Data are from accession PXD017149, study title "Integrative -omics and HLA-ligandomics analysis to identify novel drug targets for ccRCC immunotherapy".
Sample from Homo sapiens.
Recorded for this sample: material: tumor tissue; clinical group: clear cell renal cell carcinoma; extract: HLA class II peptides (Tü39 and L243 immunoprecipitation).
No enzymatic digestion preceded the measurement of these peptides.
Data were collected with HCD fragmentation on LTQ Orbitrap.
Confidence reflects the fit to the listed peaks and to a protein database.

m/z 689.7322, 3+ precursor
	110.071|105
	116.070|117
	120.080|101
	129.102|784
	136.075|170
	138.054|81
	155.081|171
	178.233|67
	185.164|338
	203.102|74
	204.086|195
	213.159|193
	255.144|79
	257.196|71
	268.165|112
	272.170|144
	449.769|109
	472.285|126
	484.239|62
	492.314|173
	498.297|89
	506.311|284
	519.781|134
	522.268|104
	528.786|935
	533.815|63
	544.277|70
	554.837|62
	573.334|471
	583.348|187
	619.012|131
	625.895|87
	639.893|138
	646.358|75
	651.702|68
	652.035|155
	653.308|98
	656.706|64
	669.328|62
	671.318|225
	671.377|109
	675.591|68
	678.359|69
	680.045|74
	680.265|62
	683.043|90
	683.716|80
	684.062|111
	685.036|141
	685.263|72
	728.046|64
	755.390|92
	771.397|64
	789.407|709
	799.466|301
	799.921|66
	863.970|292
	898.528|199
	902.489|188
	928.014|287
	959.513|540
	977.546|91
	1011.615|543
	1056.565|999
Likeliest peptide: IVKKGEKDIPGLTDTTVPR 0.99
Mods: none
Chemical formula: C91H159N25O29
Monoisotopic mass: 2066.1736 Da
Error: +0.6 ppm
Organism: Homo sapiens
Observed mass: 2066.175 Da
Order not shown by the fragments: G5-D8, T13-D14, T16-V17, P18-R19
Fragment ions:
272.170  y2+
472.285  y4+
573.334  y5+
789.407  y7+
902.489  y8+
959.513  y9+
1056.565  y10+
528.786  y10++
799.921  y15++
863.970  y16++
928.014  y17++
619.012  y17+++
977.546  y18++
652.035  y18+++
213.159  b2+
898.528  b8+
449.769  b8++
1011.615  b9+
506.311  b9++
554.837  b10++
583.348  b11++
639.893  b12++
255.144  y2-NH3+
519.781  y10-H2O++
185.164  a2+
155.081  PG internal
203.102  TT internal
257.196  KK internal
268.165  IPG internal
484.239  PGLTD internal